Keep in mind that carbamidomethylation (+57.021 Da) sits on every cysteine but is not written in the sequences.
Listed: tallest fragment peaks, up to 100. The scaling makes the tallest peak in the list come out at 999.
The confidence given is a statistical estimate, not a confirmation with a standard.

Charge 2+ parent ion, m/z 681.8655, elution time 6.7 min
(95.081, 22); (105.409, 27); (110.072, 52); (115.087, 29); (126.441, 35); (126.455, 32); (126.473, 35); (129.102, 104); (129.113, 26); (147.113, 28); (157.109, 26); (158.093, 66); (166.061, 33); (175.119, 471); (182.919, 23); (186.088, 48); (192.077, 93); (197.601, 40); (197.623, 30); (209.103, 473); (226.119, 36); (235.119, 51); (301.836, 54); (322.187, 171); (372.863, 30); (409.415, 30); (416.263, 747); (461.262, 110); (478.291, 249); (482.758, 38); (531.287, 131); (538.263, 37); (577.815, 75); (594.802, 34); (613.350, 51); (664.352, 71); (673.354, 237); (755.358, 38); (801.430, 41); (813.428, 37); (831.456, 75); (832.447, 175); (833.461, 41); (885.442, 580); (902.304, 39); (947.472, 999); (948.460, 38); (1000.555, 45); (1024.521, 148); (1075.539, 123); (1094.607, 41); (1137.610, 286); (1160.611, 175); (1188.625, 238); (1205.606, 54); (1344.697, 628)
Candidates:
1. AHLRPQEDQLR (99%)
Mods: none
Precursor mass error: +0.0 ppm
Share of listed intensity explained: 74%
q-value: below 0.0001
Residues the ladder does not order: A1-H2, P5-E7
Fragment assignments: 175.119: y1; 416.263: y3; 531.287: y4; 885.442: y7; 577.815: y9²⁺; 209.103: b2; 322.187: b3; 478.291: b4; 832.447: b7; 947.472: b8; 1075.539: b9; 538.263: b9²⁺; 1188.625: b10; 594.802: b10²⁺; 157.109: y1-H2O; 158.093: y1-NH3; 1024.521: y8-NH3; 1137.610: y9-NH3; 461.262: b4-NH3; 1160.611: a10; 673.354: prec-NH3²⁺; 226.119: internal PQ; 110.072: immonium H; 129.113: immonium R

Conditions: Material from Sordaria macrospora was analysed. Experimental condition: strain: R19027 (wild type); genotype: wild type; genome: PRJNA391581; material: mycelium; time: 7 days; medium: BMM liquid medium; method: trypsin digestion, pH 8. The digest was prepared with trypsin.